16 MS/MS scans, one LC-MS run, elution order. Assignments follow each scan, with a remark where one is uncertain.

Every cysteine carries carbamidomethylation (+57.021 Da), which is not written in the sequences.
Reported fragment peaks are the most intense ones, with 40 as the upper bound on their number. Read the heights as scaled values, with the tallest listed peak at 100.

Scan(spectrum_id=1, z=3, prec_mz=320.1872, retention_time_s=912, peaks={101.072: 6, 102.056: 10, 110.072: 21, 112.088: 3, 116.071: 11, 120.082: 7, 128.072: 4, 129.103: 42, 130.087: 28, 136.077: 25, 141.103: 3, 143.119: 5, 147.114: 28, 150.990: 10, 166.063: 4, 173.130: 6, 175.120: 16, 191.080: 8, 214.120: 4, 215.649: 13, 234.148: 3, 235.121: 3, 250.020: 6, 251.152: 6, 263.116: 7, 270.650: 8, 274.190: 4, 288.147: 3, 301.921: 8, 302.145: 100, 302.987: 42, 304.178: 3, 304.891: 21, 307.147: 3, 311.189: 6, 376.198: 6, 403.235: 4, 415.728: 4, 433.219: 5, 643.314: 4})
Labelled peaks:
y1 +R 175.120
y3(2+) +VR 215.649
y7(2+) 415.728
y5-NH3 643.314
b3-H2O(2+) 141.103
immonium R-NH3 112.088
Leading candidate: KAVDDVRR 40%

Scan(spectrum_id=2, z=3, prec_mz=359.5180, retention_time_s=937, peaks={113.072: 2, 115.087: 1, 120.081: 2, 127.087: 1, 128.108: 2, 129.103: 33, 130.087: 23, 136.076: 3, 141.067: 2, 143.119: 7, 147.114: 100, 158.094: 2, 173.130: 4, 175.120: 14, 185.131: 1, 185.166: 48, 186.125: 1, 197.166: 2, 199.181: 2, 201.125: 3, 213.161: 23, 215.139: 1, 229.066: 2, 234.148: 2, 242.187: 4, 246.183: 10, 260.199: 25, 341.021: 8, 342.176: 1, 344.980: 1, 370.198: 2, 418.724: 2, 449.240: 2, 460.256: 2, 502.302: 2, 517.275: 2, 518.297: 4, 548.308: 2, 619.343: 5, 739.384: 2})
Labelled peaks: -
Leading candidate: no peptide assigned

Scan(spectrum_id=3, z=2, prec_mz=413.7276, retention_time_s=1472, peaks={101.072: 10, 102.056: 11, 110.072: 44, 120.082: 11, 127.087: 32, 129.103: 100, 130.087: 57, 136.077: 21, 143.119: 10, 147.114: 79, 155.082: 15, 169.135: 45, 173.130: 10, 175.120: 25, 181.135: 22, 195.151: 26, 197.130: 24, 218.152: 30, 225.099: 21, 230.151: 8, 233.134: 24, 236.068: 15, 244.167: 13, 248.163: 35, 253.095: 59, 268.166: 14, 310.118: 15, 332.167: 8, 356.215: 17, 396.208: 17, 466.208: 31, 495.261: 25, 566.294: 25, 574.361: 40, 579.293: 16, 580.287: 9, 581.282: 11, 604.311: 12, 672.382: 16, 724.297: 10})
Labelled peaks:
y1 +K 147.114
y2 +T 248.163
y6 574.361
y7(2+) +H 356.215
b2 +DH 253.095
b3 +G 310.118
b5 +VG 466.208
b6 +I 579.293
y1-H2O 129.103
y1-NH3 130.087
y2-H2O 230.151
a2 225.099
immonium H 110.072
Leading candidate: DHGVGITK 95%
Elemental formula: C35H59N11O12 | Precursor error: +7.5 ppm

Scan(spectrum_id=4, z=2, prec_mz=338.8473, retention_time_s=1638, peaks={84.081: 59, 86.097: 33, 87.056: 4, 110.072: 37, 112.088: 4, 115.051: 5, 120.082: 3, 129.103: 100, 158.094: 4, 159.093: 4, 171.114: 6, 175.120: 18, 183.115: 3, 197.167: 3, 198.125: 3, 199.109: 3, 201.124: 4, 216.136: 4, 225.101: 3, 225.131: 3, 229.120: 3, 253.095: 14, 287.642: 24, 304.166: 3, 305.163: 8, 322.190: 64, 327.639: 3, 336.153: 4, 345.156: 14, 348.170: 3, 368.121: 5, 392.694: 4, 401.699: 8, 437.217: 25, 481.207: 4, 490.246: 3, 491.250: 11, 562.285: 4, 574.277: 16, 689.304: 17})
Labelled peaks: -
Leading candidate: no confident match

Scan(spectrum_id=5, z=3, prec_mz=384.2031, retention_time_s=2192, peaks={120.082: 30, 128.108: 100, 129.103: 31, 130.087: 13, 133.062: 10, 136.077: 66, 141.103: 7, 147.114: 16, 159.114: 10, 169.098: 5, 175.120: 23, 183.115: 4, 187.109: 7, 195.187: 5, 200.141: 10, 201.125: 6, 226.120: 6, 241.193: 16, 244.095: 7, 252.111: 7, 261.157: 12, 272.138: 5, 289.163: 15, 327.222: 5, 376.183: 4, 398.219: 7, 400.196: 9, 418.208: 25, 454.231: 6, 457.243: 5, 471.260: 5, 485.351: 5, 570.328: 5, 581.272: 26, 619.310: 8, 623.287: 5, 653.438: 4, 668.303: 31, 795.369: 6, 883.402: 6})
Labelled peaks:
y1 +R 175.120
y2 +N 289.163
y3 +E 418.208
y4 +Y 581.272
y6 +DV 795.369
b4 471.260
b5 +V 570.328
y2-NH3 272.138
y3-H2O 400.196
b4-NH3 454.231
a2 200.141
immonium Y 136.077
Leading candidate: NIKDVYENR 98%
Elemental formula: C49H79N15O17 | Precursor error: +8.4 ppm

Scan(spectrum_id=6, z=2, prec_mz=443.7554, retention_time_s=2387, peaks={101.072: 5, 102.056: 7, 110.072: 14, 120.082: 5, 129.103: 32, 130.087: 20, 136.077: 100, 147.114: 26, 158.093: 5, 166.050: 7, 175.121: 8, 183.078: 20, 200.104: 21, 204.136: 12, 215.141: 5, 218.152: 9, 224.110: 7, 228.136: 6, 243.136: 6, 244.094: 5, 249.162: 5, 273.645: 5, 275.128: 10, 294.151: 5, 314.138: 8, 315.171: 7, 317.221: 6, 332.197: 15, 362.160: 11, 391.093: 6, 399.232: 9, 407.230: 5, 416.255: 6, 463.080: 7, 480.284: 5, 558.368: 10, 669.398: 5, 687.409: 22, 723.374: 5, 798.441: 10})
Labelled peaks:
y1 +K 147.114
y2 +A 218.152
y3 +N 332.197
y5 +LL 558.368
y6 +E 687.409
b2 +AQ 200.104
y1-H2O 129.103
y1-NH3 130.087
y3-NH3 315.171
y6-H2O 669.398
y7-NH3 798.441
y7-H2O(2+) 399.232
b2-NH3 183.078
b7-NH3 723.374
immonium Q 101.072
immonium E 102.056
Leading candidate: AQELLNAK 90%
Elemental formula: C38H67N11O13 | Precursor error: +4.8 ppm

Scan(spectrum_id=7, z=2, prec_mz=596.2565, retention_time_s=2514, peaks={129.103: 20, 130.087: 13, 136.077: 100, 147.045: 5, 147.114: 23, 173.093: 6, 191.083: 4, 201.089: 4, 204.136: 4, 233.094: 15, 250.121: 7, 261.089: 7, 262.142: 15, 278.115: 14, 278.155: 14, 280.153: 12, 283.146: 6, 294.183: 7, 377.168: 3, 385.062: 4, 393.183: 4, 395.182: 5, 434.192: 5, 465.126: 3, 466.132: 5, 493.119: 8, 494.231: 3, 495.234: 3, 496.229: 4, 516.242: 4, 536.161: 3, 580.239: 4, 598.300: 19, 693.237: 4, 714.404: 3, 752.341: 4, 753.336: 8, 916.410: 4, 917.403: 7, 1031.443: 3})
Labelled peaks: -
Leading candidate: unassigned

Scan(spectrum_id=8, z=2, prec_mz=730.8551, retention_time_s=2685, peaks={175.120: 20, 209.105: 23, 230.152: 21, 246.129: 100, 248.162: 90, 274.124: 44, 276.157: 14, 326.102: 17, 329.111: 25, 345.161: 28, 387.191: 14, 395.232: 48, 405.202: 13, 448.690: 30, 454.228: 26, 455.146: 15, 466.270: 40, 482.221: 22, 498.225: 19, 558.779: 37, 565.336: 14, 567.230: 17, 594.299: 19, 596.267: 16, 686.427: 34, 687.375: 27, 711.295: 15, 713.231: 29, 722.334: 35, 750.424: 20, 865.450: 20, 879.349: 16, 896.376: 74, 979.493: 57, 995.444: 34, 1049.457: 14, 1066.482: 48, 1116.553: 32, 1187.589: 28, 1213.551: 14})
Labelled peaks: -
Leading candidate: unknown

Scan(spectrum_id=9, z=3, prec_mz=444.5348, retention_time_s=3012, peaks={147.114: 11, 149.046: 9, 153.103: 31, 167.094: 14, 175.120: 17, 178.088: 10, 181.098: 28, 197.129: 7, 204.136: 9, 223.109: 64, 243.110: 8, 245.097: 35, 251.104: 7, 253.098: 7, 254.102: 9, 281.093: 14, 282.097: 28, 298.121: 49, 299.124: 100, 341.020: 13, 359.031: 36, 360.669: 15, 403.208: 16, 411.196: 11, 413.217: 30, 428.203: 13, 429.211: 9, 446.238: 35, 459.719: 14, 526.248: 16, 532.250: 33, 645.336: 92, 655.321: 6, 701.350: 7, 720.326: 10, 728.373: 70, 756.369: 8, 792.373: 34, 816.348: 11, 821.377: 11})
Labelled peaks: -
Leading candidate: no confident match

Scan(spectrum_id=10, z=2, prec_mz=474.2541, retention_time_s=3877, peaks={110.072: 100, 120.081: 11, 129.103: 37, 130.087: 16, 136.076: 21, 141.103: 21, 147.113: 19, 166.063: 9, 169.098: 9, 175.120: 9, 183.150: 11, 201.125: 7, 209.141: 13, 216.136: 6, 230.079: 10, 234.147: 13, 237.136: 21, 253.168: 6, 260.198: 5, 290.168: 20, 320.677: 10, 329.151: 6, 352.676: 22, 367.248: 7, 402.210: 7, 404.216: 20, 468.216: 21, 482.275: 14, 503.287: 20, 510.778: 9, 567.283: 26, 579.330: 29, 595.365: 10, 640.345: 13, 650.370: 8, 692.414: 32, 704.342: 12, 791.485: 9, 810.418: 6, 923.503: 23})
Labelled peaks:
y1 +K 147.113
y2 +S 234.147
b2 +HV 237.136
b6 567.283
y1-H2O 129.103
y1-NH3 130.087
y2-H2O 216.136
a2 209.141
immonium H 110.072
immonium F 120.081
Leading candidate: HVSSVGFSK 70%

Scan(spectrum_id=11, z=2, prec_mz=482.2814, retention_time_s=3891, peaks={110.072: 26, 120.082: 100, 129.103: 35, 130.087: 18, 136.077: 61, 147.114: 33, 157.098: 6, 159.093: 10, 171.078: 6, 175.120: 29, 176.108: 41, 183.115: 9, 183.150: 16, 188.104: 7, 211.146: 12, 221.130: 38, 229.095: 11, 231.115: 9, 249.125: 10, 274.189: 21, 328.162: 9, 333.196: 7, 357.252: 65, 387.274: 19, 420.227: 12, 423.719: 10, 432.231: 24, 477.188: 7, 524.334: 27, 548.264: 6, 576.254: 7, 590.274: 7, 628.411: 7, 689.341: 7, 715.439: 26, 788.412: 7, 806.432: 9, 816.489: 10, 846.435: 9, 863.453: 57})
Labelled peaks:
y1 +K 147.114
y3 +PI 357.252
y6 +TGI 628.411
y7 +S 715.439
y8 +T 816.489
b2 +FT 249.125
y1-H2O 129.103
y1-NH3 130.087
b2-H2O 231.115
a2 221.130
immonium F 120.082
Leading candidate: FTSTGIPIK 90%
Elemental formula: C45H74N10O13 | Precursor error: +4.7 ppm

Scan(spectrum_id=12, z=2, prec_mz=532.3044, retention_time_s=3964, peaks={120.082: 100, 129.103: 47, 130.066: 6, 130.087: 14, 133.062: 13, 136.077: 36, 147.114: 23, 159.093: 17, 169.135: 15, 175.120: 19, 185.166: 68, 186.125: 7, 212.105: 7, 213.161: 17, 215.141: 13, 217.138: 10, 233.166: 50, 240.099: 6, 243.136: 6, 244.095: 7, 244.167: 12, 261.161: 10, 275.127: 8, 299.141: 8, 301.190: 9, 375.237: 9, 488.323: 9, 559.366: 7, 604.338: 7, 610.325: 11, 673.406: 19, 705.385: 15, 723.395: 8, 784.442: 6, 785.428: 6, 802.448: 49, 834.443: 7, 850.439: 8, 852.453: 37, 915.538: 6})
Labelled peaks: -
Leading candidate: no confident match

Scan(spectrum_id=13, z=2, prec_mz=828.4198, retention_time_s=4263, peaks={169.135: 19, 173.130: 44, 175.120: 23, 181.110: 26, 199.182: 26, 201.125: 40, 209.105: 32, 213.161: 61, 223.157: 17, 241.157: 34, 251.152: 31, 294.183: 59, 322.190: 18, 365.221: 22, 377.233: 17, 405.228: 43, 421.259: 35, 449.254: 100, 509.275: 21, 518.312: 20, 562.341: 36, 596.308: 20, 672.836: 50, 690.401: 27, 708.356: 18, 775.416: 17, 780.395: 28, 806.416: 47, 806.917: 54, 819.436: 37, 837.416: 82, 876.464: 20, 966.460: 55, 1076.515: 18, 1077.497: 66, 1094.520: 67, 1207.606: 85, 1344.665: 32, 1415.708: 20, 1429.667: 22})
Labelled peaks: -
Leading candidate: none found

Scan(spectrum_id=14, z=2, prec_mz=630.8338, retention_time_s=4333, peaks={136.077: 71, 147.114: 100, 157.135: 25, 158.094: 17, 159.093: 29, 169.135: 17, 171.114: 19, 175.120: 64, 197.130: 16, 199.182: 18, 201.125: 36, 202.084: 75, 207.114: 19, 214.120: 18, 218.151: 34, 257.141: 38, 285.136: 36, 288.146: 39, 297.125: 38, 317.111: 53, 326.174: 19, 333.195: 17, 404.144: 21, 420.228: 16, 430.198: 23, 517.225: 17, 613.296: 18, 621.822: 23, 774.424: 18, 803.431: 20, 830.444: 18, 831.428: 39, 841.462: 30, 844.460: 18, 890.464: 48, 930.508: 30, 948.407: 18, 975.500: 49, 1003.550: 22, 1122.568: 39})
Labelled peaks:
y1 +R 175.120
y7 803.431
y8 +S 890.464
y9 +I 1003.550
y1-NH3 158.094
parent-H2O(2+) 621.822
Leading candidate: QEISGLEELSR 55%; alternatively VAEWRERSAR via the M+1 peak 5%
The fragments do not clearly separate these candidates.

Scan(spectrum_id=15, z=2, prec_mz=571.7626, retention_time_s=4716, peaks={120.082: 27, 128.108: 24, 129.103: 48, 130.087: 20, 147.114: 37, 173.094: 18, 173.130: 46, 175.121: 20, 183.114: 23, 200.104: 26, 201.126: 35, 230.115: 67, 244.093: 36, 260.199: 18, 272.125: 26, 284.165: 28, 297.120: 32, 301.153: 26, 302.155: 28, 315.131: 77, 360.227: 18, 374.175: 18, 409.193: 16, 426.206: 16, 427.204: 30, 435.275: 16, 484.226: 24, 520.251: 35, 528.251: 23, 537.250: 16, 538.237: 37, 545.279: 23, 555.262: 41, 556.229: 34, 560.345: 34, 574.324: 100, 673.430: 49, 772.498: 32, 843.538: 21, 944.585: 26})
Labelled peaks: -
Leading candidate: not identified

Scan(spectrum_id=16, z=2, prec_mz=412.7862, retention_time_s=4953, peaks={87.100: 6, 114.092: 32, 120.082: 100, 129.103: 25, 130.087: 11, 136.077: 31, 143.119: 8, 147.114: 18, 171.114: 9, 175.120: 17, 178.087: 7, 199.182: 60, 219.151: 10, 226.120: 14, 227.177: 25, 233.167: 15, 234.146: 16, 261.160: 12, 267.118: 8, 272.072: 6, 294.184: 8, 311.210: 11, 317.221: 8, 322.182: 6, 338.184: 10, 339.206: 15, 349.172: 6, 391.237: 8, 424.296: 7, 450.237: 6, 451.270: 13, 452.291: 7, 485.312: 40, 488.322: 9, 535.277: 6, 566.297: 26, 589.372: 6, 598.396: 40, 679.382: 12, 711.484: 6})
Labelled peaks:
y1 +K 147.114
y3 +GI 317.221
y5 +PA 485.312
y6 +L 598.396
y7 +I 711.484
b2 +LI 227.177
y1-H2O 129.103
y1-NH3 130.087
a2 199.182
internal-PAG 226.120
internal-LPAG 339.206
Leading candidate: LILPAGIK 90%
Elemental formula: C40H73N9O9 | Precursor error: +5.7 ppm

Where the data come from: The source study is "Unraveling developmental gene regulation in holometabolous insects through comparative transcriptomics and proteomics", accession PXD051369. The sample was prepared from Bombyx mori. Experimental condition: material: whole animal; time: egg, freshly laid (white); stage: egg. The proteins underwent trypsin digestion. The instrument in this experiment was Orbitrap Exploris 480; ions were fragmented by HCD.